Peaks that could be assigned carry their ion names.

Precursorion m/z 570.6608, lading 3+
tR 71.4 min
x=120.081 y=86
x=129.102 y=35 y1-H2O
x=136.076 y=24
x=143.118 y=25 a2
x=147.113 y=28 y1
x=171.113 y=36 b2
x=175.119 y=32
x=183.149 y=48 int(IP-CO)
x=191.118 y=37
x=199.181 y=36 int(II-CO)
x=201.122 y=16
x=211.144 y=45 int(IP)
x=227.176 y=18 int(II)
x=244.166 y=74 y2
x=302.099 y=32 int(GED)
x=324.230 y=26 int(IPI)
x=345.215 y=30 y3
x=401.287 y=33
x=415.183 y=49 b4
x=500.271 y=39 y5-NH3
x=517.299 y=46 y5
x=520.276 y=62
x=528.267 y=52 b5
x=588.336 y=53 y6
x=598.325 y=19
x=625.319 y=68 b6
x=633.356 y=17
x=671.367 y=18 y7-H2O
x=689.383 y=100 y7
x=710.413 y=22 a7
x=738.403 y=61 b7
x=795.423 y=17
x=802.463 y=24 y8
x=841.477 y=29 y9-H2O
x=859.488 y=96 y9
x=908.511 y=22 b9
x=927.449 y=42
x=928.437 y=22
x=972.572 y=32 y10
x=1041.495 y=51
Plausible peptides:
- LGEDIPIIGLTATATPK (99%)
PTMs: none; Elemental formula: C77H132N18O25; Intensity explained: 71%; Bond coverage: 13 of 16

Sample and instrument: The material is from Maribacter sp. MAR_2009_72. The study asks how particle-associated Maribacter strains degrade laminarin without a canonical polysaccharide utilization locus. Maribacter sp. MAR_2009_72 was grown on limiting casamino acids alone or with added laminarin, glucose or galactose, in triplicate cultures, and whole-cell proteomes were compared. Cells pelleted, bead-beating lysis, short SDS-PAGE run, in-gel trypsin digestion, C18 desalting; EASY-nLC 1200 with self-packed C18 column, 85 min gradient, Q Exactive HF data-dependent top 15 acquisition, label-free quantification. Sample details: strain: MAR_2009_72 (DSM 29384); material: cells; medium: HaHa_100V with 0.3 g/L casamino acids; treatment: galactose; dose: 2 g/L; time: harvest at OD600 0.25. Peptides were generated by digestion with trypsin. Fragmentation: HCD; instrument: Q Exactive HF.